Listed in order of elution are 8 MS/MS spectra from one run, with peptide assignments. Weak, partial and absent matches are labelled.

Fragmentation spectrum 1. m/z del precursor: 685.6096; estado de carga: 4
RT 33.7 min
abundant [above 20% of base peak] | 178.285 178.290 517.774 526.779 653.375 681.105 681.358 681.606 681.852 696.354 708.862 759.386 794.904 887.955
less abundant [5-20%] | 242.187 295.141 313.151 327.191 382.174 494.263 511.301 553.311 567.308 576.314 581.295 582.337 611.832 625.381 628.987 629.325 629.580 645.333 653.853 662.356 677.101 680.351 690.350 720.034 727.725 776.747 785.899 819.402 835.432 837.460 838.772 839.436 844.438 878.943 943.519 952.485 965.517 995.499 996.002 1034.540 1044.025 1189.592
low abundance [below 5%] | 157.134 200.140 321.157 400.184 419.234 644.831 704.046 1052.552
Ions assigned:
ion	m/z
int PSQ-H2O	295.141
int PSQ	313.151
b(7) 2+	327.191
int PSQS	400.184
b(9) 2+	419.234
y(4)	494.263
b(5)	511.301
b(11)-H2O 2+	517.774
b(11) 2+	526.779
b(12)-H2O 2+	567.308
b(12) 2+	576.314
y(5)	581.295
b(6)	582.337
b(13) 2+	611.832
a(7)	625.381
y(11) 2+	644.831
y(11) 2+ isotope	645.333
b(7)	653.375
b(14) 2+	662.356
y(12) 2+	680.351
precursor-H2O 4+	681.105
precursor-NH3 4+	681.358
precursor-NH3 4+ isotope	681.606
precursor-NH3 4+ 2nd isotope	681.852
y(20) 3+	696.354
y(13) 2+	708.862
y(21) 3+	720.034
y(14) 2+	759.386
y(15)-H2O 2+	785.899
y(15) 2+	794.904
y(7)	819.402
y(16)-H2O 2+	835.432
b(9)	837.460
y(16) 2+	844.438
y(17)-H2O 2+	878.943
y(17) 2+	887.955
b(10)	965.517
y(19) 2+	995.499
y(19) 2+ isotope	996.002
b(11)-H2O	1034.540
y(20) 2+	1044.025
b(11)	1052.552
y(10)	1189.592
Likeliest peptide: SRAPVAAPSQSVATGAVNE(+14.02)IHTSPYSK (prob. 85%)

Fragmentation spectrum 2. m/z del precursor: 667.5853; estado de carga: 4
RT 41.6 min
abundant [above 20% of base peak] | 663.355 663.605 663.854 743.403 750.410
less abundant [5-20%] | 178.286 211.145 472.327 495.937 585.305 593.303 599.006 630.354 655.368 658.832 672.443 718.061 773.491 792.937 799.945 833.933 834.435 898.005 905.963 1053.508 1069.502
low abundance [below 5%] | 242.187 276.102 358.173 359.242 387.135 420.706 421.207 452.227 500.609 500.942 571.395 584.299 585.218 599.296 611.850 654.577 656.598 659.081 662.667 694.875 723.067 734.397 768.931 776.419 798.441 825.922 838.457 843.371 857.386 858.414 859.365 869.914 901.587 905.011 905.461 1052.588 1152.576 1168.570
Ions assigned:
ion	m/z
b(8)-H2O 2+	420.706
b(8)-H2O 2+ isotope	421.207
b(4)	452.227
y(5)-NH3	585.305
b(5)	599.296
y(11) 2+	611.850
y(12) 2+	655.368
y(14) 2+	776.419
y(15) 2+	833.933
y(15) 2+ isotope	834.435
y(7)	838.457
b(8)	858.414
y(16) 2+	905.461
y(9)	1052.588
Likeliest peptide: HSQVFSTAE(+14.02)DNQSAVTIHVLQGER (prob. 40%)

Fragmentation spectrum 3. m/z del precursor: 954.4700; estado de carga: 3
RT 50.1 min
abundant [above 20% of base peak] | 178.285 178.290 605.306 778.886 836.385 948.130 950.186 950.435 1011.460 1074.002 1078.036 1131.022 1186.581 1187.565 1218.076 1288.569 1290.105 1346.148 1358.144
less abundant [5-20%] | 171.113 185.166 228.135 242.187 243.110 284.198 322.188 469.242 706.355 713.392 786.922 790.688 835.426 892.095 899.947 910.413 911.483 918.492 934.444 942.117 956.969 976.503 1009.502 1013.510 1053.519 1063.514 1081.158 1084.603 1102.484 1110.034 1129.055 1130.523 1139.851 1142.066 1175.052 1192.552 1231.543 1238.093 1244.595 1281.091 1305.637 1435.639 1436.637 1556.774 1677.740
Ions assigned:
ion	m/z
b(2)	171.113
b(3)	284.198
b(14) 2+	778.886
b(15) 2+	835.426
y(7)	836.385
b(16) 2+	899.947
b(17) 2+	956.969
y(17) 2+	1009.502
b(18) 2+	1013.510
y(9)	1063.514
y(19)-CH4SO 2+	1078.036
y(19) 2+	1110.034
b(20) 2+	1142.066
y(10)	1192.552
y(21) 2+	1218.076
y(22)-NH3 2+	1281.091
y(11)	1305.637
y(23) 2+	1346.148
b(24) 2+	1358.144
b(14)	1556.774
Likeliest peptide: AVIE(+14.02)SENSAERDQLLENLQEGM(+15.99)EVK (prob. 85%)

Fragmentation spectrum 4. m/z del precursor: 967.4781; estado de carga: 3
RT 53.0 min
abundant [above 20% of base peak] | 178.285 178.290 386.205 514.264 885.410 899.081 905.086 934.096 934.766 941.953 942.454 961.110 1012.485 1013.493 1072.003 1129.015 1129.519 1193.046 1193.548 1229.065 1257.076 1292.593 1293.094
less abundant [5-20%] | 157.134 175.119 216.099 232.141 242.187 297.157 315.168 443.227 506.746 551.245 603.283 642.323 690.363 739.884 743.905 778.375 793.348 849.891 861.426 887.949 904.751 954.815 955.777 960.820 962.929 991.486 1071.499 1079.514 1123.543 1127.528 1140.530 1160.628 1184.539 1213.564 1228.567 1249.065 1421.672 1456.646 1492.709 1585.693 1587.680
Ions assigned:
ion	m/z
y(1)	175.119
b(4)	514.264
b(13) 2+	739.884
b(16) 2+	861.426
y(10)	1079.514
y(14)	1421.672
y(15)	1492.709
Likeliest peptide: EDRLDKDPPDLIAGADVGFEQGGEVTR isolated at M+1 (prob. 85%)

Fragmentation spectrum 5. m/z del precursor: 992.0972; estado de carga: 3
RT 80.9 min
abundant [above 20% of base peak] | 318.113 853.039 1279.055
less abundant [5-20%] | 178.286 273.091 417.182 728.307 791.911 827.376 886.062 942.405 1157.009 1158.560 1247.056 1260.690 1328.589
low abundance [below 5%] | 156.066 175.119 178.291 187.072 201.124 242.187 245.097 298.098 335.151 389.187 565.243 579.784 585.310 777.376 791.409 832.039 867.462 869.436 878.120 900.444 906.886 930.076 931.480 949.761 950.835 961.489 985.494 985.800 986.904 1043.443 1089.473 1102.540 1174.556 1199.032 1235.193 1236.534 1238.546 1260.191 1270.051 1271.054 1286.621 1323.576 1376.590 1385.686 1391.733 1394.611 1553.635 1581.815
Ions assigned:
ion	m/z
y(1)	175.119
b(2)	187.072
int PM(+15.99)	245.097
b(3)	318.113
y(2)	335.151
a(4)	389.187
b(4)	417.182
y(4)	565.243
int PM(+15.99)GGLL	585.310
y(5)	728.307
y(6)	827.376
y(22) 3+	886.062
y(14) 2+	906.886
y(7)	942.405
y(15) 2+	986.904
y(16) 2+	1043.443
y(8)	1089.473
y(19) 2+	1157.009
y(9)	1236.534
y(21)-CH4SO 2+	1247.056
y(21)-H2O 2+	1270.051
y(21) 2+	1279.055
y(10)	1323.576
y(22) 2+	1328.589
y(12)	1553.635
Likeliest peptide: DAMVPM(+15.99)GGLLC(+57.02)MKDDSFFDVYTEC(+57.02)R isolated at M+1 (prob. 95%)

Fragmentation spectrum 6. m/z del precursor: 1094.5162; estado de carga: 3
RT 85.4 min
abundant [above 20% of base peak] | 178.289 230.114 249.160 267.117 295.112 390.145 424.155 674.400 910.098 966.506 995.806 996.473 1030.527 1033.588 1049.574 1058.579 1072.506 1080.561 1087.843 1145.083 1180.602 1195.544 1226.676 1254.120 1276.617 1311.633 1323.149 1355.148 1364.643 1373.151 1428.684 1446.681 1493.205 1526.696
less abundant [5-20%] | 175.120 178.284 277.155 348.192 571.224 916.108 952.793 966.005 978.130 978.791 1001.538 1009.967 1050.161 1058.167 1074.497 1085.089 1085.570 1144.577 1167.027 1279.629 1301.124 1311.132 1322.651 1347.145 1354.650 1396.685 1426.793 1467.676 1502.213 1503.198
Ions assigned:
ion	m/z
y(1)	175.120
a(2)	267.117
b(2)	295.112
b(3)	424.155
b(4)	571.224
y(6)	674.400
y(25) 3+	952.793
y(17) 2+	966.506
y(26) 3+	995.806
y(27) 3+	1050.161
precursor-CH4SO 3+	1072.506
y(19) 2+	1080.561
precursor-H2O 3+	1087.843
y(20) 2+	1145.083
y(21) 2+	1180.602
y(22) 2+	1254.120
y(23)-CH4SO 2+	1279.629
y(23) 2+	1311.633
y(24)-CH4SO 2+	1323.149
y(24) 2+	1355.148
y(25)-CH4SO 2+	1396.685
y(25) 2+	1428.684
y(26) 2+	1493.205
Likeliest peptide: MYEFSDM(+15.99)AEVESTLEQLAN(+0.98)REDGPFVVR isolated at M+2 (prob. 70%) or MYEFSDM(+15.99)AEVESTLEQ(+0.98)LANREDGPFVVR isolated at M+2 (prob. 15%)

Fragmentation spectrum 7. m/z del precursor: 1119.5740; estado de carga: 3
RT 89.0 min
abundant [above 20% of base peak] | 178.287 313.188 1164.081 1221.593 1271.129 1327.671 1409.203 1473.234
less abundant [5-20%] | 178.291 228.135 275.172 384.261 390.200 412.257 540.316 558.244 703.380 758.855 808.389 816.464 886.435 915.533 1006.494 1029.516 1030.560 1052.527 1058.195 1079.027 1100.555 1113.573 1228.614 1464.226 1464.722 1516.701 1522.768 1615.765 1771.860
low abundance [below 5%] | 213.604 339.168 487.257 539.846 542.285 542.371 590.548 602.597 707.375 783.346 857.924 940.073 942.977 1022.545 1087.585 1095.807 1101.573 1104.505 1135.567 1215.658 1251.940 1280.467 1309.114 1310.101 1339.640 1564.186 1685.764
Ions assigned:
ion	m/z
int QV	228.135
y(3)	275.172
b(3)	313.188
a(4)	384.261
y(4)	390.200
b(4)	412.257
b(5)	540.316
b(6)	703.380
y(7)	707.375
y(15) 2+	758.855
y(16) 2+	808.389
b(7)	816.464
y(17) 2+	857.924
y(18) 2+	886.435
b(8)	915.533
y(19) 2+	942.977
y(11)	1029.516
b(9)	1030.560
y(30) 3+	1058.195
y(21) 2+	1079.027
b(10)	1087.585
y(12)	1100.555
precursor-H2O 3+	1113.573
y(22) 2+	1135.567
y(23) 2+	1164.081
y(24) 2+	1221.593
y(13)	1228.614
y(25) 2+	1271.129
y(26) 2+	1327.671
y(14)-NH3	1339.640
y(27) 2+	1409.203
y(28)-H2O 2+	1464.226
y(28)-NH3 2+	1464.722
y(28) 2+	1473.234
y(15)	1516.701
y(29) 2+	1522.768
y(16)	1615.765
y(18)	1771.860
Likeliest peptide: IAQVQYLVDGLE(+14.02)EIGVVC(+57.02)QQAGGHAAFVDAGK (prob. 45%) or IAQVQYLVDGLEE(+14.02)IGVVC(+57.02)QQAGGHAAFVDAGK (prob. 45%)

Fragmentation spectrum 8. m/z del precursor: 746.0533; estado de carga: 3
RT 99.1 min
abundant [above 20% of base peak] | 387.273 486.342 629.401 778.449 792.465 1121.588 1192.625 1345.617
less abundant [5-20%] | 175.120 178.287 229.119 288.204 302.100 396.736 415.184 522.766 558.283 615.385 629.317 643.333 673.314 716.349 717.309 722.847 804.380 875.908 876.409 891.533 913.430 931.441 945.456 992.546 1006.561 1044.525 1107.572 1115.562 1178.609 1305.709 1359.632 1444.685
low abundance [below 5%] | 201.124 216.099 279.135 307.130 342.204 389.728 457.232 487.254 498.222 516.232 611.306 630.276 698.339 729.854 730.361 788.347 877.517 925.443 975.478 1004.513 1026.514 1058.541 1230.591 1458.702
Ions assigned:
ion	m/z
y(1)	175.120
a(2)	201.124
int SQ	216.099
b(2)	229.119
int YE(+14.02)-CO	279.135
y(2)	288.204
int ADD	302.100
int YE(+14.02)	307.130
b(3)	342.204
y(3)	387.273
y(6) 2+	396.736
int LADD	415.184
b(4)	457.232
y(4)	486.342
b(5)	558.283
b(6)-H2O	611.306
b(6)	629.317
y(5)	629.401
b(7)-H2O	698.339
b(7)	716.349
y(6)	792.465
y(7)	891.533
b(9)-H2O	913.430
b(9)	931.441
y(18) 2+	1004.513
y(8)	1006.561
b(10)-H2O	1026.514
b(10)	1044.525
b(11)	1115.562
y(9)	1121.588
y(10)	1192.625
b(12)	1230.591
y(11)	1305.709
b(13)	1345.617
b(14)	1444.685
Likeliest peptide: LDLDTASSQLADDVYE(+14.02)VVLR (prob. 85%)

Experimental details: Organism of origin: Escherichia coli. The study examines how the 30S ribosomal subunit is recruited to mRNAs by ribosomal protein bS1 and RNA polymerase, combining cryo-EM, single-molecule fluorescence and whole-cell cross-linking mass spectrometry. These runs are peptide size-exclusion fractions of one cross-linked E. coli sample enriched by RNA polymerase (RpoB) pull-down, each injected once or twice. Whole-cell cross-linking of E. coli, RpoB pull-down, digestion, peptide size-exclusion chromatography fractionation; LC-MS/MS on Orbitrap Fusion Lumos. Protease for the digest: trypsin. Instrument = Orbitrap Fusion Lumos; fragmentation = HCD.